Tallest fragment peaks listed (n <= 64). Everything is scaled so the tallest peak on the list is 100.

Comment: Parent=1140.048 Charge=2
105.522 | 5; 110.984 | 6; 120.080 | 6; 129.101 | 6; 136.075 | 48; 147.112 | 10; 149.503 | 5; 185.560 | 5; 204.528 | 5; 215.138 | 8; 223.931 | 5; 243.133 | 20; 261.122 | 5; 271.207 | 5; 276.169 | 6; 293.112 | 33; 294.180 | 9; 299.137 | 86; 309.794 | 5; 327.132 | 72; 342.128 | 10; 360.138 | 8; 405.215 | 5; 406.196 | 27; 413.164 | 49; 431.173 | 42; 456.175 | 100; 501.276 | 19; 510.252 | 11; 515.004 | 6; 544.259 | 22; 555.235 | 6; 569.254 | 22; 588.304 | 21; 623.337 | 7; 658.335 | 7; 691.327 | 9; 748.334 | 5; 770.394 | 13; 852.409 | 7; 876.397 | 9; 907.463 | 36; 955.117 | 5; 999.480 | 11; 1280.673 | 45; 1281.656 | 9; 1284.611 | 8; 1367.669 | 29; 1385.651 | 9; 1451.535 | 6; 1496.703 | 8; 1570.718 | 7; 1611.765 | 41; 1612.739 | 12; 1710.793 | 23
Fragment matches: 147.112 (y(1) +K), 294.180 (y(2) +F), 510.252 (y(4) +SE), 623.337 (y(5) +L), 907.463 (y(7) +HF), 1280.673 (y(10) +PYI), 1611.765 (y(13) +DES), 327.132 (b(2) +YY), 456.175 (b(3) +E), 569.254 (b(4) +L), 129.101 (y(1)-18), 276.169 (y(2)-18), 405.215 (y(3)-18), 406.196 (y(3)-17), 299.137 (a(2)), 215.138 (EL-28 internal), 243.133 (EL internal), 261.122 (PY internal), 293.112 (YE internal), 431.173 (VDES internal), 658.335 (PYIHF internal), 120.080 (F immonium), 136.075 (Y immonium)
ID: YYELVDESPYIHFLSEFK (confidence 0.99)
Mods: none; Molecular formula: C110H151N21O32; Monoisotopic mass: 2278.0834 Da; Intensity explained: 65%; Bonds covered: 10 of 17; Source protein: Coronin-A (corA, P27133); Location: 288-305; Species: Dictyostelium discoideum

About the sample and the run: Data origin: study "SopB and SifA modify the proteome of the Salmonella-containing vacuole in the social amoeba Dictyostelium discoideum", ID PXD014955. The study's record names Dictyostelium discoideum and Salmonella enterica subsp. enterica serovar Typhimurium str. 14028S. Experimental condition: fraction: gel slice 5. Enzymatic digestion was performed using trypsin. Precursors were fragmented using HCD; instrument: Q Exactive.